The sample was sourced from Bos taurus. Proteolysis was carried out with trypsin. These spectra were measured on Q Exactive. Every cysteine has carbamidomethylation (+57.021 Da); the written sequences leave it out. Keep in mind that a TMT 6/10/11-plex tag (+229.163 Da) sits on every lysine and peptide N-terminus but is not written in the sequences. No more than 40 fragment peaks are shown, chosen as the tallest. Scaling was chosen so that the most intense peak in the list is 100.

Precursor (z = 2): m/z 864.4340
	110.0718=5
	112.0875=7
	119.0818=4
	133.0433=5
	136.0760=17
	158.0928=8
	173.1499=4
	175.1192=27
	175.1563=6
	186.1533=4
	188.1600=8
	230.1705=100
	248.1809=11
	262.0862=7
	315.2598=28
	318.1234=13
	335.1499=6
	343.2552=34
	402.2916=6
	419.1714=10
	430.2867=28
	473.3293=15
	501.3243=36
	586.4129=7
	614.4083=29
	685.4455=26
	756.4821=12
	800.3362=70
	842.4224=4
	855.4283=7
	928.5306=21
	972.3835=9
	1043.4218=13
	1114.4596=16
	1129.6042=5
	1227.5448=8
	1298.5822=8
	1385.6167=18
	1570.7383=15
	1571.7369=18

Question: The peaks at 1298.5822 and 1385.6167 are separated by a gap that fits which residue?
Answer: Gap 87.0345: serine (S), residue mass 87.0320.

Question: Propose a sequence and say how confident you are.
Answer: LSALAAGDGSGYTCR
Probability: 99%

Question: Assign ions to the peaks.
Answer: 175.1192 y1, 335.1499 y2, 800.3362 y7, 972.3835 y9, 1043.4218 y10, 1114.4596 y11, 1227.5448 y12, 1298.5822 y13, 1385.6167 y14, 343.2552 b1, 430.2867 b2, 501.3243 b3, 614.4083 b4, 685.4455 b5, 756.4821 b6, 928.5306 b8, 1129.6042 b11, 158.0928 y1-NH3, 318.1234 y2-NH3, 419.1714 y3-NH3, 315.2598 a1, 402.2916 a2, 473.3293 a3, 586.4129 a4, 855.4283 precursor-H2O^2, 262.0862 internal TC, 112.0875 Imm-R-NH3, 133.0433 Imm-C(cam), 136.0760 Imm-Y, 230.1705 whole tag

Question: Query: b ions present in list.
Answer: b1, b2, b3, b4, b5, b6, b8 and b11.

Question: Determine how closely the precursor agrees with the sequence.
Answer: Expected m/z 864.4328; deviation +1.3 ppm.